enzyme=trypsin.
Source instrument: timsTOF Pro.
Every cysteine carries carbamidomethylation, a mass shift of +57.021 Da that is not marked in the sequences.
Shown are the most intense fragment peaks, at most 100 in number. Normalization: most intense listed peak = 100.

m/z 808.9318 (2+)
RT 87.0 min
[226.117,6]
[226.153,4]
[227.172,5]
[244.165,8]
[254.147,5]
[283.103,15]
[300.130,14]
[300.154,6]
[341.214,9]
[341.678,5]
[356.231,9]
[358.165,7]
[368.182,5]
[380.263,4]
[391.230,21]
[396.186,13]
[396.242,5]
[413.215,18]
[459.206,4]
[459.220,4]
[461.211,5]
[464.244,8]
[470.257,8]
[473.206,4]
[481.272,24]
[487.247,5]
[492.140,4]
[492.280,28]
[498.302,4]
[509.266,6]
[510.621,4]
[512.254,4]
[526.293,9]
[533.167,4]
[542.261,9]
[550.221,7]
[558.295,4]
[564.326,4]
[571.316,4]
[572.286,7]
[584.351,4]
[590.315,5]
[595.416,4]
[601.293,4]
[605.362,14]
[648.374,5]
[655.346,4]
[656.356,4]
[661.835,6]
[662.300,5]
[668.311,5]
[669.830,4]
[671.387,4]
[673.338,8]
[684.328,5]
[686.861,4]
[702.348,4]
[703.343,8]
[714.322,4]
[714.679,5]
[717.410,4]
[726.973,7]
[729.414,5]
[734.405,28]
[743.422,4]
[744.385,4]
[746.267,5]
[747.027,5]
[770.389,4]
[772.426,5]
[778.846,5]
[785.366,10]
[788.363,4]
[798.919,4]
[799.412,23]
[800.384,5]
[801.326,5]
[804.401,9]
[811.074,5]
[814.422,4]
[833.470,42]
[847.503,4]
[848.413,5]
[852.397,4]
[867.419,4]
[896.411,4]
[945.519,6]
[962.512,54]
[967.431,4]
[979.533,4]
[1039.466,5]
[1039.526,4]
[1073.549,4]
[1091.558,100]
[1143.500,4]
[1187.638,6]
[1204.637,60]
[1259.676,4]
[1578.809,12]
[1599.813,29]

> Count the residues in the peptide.
14 amino acid residues.

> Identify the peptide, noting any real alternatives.
GQNLLEEVELTFPK (99%)

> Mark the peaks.
226.15 [y2-H2O], 244.17 [y2], 283.10 [b3-NH3], 300.13 [b3], 341.21 [int(NLL)], 391.23 [y3], 396.19 [b4-NH3], 413.22 [b4], 470.26 [int(NLLE)], 492.28 [y4], 498.30 [a5], 509.27 [b5-NH3], 526.29 [b5], 605.36 [y5], 655.35 [b6], 734.41 [y6], 833.47 [y7], 962.51 [y8], 1073.55 [y9-H2O], 1091.56 [y9], 1204.64 [y10]

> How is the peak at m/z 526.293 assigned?
The ion at m/z 526.293 is b5, corresponding to the first 5 residues (GQNLL), charge 1+.

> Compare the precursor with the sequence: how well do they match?
Against the calculated m/z of 808.9301, the error is +2.0 ppm.